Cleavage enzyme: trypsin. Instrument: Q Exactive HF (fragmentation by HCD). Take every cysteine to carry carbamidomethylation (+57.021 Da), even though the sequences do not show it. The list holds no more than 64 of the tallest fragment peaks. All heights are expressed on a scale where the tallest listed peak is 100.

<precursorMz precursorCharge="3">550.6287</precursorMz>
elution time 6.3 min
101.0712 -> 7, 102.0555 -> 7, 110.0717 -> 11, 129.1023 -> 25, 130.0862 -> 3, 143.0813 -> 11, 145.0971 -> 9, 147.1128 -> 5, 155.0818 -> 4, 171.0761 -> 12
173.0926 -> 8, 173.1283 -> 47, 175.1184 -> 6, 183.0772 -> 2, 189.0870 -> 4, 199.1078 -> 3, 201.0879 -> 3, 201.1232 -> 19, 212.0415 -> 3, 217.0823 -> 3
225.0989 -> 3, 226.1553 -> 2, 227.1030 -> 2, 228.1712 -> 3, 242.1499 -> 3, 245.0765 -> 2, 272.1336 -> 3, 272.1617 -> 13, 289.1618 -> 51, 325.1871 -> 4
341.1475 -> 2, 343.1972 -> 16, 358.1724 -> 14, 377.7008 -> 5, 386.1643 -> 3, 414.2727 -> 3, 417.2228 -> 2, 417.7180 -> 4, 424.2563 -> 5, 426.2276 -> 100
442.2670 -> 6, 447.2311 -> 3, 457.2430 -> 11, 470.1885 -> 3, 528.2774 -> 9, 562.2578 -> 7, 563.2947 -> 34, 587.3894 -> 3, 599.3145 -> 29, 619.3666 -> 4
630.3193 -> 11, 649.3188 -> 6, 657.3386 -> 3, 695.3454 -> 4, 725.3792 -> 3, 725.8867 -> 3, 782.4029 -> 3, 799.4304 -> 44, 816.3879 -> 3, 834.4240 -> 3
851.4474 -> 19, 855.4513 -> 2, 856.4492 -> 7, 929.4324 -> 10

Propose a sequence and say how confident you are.
TVAAVKNDPPPRDNR 99%

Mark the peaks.
ion	m/z
int. AA	143.0813
a2	173.1283
y1	175.1184
b2	201.1232
int. VK	228.1712
int. VAA	242.1499
y2-NH3	272.1336
b3	272.1617
y2	289.1618
b4-H2O	325.1871
b4	343.1972
int. KND	358.1724
y6++	377.7008
a5	414.2727
y7-H2O++	417.2228
y7-NH3++	417.7180
b5-H2O	424.2563
y7++	426.2276
b5	442.2670
int. VKND	457.2430
int. PPPRD	563.2947
y5	657.3386
y13++	725.3792
y13++ 13C	725.8867
b8-NH3	782.4029
b8	799.4304
y7-NH3	834.4240
y7	851.4474

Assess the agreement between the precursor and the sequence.
Taking 550.6288 as the calculated m/z, the error equals -0.1 ppm.